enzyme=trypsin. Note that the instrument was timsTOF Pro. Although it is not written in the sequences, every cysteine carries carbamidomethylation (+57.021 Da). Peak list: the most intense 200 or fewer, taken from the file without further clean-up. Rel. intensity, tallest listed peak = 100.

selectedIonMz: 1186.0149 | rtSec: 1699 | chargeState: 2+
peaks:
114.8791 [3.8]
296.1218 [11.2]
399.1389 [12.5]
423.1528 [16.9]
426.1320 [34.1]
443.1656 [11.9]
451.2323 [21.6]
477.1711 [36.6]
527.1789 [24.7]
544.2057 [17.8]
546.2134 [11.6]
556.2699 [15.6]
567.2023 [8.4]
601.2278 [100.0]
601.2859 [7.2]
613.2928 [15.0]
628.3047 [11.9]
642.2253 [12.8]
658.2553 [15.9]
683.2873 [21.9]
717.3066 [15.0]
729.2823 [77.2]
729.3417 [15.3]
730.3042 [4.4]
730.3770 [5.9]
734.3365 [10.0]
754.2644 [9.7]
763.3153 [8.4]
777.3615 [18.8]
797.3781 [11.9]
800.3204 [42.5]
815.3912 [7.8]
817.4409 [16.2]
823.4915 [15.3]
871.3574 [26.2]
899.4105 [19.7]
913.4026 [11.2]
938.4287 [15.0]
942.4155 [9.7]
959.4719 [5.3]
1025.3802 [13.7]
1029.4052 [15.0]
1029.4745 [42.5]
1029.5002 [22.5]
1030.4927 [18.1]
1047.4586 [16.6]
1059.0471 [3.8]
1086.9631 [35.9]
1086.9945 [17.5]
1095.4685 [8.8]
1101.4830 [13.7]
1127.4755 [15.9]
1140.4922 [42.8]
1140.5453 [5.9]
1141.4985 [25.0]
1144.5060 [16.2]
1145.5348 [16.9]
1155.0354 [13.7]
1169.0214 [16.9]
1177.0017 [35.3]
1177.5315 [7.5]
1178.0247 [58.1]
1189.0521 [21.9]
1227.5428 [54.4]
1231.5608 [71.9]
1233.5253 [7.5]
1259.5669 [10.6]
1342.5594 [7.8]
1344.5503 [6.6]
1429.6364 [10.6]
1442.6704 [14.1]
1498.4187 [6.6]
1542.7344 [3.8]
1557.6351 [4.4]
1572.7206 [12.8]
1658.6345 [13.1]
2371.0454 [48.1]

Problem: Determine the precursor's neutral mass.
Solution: A neutral mass of 2370.015 Da follows from (m/z − 1.00728) × 2.

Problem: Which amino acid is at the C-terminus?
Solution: Tyrosine [Y].

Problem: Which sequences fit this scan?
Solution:
  VDVNQGTTDVDSPTAAAAGGTM[Oxidation]NY (99%)

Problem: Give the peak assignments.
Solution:
296.1218 → y2
443.1656 → y3
544.2057 → y4
601.2278 → y5
658.2553 → y6
729.2823 → y7
800.3204 → y8
871.3574 → y9
942.4155 → y10
1140.4922 → y12
1227.5428 → y13
1342.5594 → y14
556.2699 → b5
613.2928 → b6
815.3912 → b8
1029.4745 → b10
1144.5060 → b11
1231.5608 → b12
1429.6364 → b14
426.1320 → y3-NH3
527.1789 → y4-NH3
797.3781 → b8-H2O
913.4026 → b9-NH3
1127.4755 → b11-NH3
1177.0017 → precursor-H2O^2
1177.5315 → precursor-NH3^2
1141.4985 → y12+i